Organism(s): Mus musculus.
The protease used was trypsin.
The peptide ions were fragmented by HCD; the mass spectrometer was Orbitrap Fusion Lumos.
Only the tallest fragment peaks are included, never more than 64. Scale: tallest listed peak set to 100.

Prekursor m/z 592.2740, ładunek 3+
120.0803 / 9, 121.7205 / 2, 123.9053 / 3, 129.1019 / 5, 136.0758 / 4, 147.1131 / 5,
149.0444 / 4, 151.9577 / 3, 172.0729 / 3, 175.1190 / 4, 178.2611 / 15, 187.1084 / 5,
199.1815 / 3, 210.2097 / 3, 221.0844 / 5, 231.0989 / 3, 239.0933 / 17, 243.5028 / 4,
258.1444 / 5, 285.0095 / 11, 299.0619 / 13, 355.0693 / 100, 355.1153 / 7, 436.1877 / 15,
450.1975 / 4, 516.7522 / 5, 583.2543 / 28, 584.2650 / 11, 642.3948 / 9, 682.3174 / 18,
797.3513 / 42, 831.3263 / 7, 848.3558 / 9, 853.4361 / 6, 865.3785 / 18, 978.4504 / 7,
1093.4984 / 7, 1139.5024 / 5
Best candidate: NGDLHVDNIDVFC[Carbamidomethyl]EK (confident)
Modified residues: carbamidomethylation on C13; Elemental formula: C75H115N21O27S; Calculated mass: 1773.7992 Da; Mass error: +0.5 ppm; Bond coverage: 8 of 14; From protein: Probable imidazolonepropionase (Amdhd1, Q9DBA8); Protein positions: 221-235; Precursor neutral mass: 1773.800 Da
Ions assigned: 120.0803 [imm F], 129.1019 [y1-H2O], 147.1131 [y1], 172.0729 [b2], 258.1444 [y2-H2O], 436.1877 [y3], 583.2543 [y4], 682.3174 [y5], 797.3513 [y6], 848.3558 [b8-NH3], 865.3785 [b8], 978.4504 [b9], 1093.4984 [b10], 1139.5024 [y9]